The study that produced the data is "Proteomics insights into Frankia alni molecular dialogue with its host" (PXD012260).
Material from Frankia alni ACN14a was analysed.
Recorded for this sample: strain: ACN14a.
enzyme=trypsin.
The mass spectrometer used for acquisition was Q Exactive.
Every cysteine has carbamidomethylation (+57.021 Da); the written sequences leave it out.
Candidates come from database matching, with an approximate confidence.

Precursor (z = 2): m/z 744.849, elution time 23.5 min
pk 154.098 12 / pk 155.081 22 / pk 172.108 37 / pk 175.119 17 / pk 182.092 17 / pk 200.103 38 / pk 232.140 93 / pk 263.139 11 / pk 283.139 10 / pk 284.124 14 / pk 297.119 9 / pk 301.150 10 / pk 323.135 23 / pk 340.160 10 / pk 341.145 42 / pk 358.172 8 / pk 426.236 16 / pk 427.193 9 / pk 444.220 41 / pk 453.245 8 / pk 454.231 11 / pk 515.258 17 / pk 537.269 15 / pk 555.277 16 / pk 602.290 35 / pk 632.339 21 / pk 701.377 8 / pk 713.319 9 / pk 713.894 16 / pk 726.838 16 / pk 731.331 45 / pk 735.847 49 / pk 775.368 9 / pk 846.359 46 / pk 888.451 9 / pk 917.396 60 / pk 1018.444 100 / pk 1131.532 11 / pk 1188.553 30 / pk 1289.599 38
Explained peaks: 175.12 y1, 232.14 y2, 444.22 y4, 515.26 y5, 602.29 y6, 731.33 y7, 846.36 y8, 917.40 y9, 1018.44 y10, 1131.53 y11, 1188.55 y12, 1289.60 y13, 200.10 b2, 301.15 b3, 358.17 b4, 427.19 y4-NH3, 713.32 y7-H2O, 182.09 b2-H2O, 283.14 b3-H2O, 284.12 b3-NH3, 340.16 b4-H2O, 341.15 b4-NH3, 453.25 b5-H2O, 454.23 b5-NH3, 555.28 b6-NH3, 172.11 a2, 735.85 precursor-H2O^2+
Proposed peptide: QATGLTADESAPDGR (secure)
Modifications: none; Calculated mass: 1487.6852 Da; Backbone bonds with an ion: 12 of 14; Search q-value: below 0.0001; Precursor neutral mass: 1487.683 Da; Order taken from the database: Q1-A2, P12-D13